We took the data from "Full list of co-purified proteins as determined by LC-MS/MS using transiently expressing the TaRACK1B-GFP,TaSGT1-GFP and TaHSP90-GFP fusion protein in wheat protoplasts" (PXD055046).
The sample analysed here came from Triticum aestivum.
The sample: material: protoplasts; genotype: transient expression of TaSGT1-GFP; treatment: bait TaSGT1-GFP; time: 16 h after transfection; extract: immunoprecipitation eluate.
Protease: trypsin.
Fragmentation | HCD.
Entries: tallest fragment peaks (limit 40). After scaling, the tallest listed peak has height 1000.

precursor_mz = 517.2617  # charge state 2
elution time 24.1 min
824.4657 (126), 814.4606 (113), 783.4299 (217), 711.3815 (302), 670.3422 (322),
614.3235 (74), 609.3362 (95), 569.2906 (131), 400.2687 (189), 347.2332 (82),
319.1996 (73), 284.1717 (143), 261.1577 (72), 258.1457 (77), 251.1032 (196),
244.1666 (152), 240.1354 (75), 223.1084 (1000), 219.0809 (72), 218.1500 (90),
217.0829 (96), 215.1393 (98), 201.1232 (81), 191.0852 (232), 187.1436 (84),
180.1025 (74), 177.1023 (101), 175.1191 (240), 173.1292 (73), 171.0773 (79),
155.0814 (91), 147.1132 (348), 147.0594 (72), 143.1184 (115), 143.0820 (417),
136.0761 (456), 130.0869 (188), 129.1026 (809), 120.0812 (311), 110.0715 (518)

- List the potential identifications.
  SYITSYTAK, very strong, 99%

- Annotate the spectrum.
  223.1084: a(2)
129.1026: y(1)-H2O
136.0761: Y immonium
147.1132: y(1)
670.3422: y(6)
783.4299: y(7)
251.1032: b(2)
130.0869: y(1)-NH3
569.2906: y(5)
218.1500: y(2)
201.1232: y(2)-NH3
319.1996: y(3)

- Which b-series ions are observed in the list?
  b2.

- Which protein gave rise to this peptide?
  Acyl-coenzyme A oxidase (LOC123154854, A0A3B6RA75), residues 435 to 443; the same sequence is also encoded elsewhere (other genes: 7).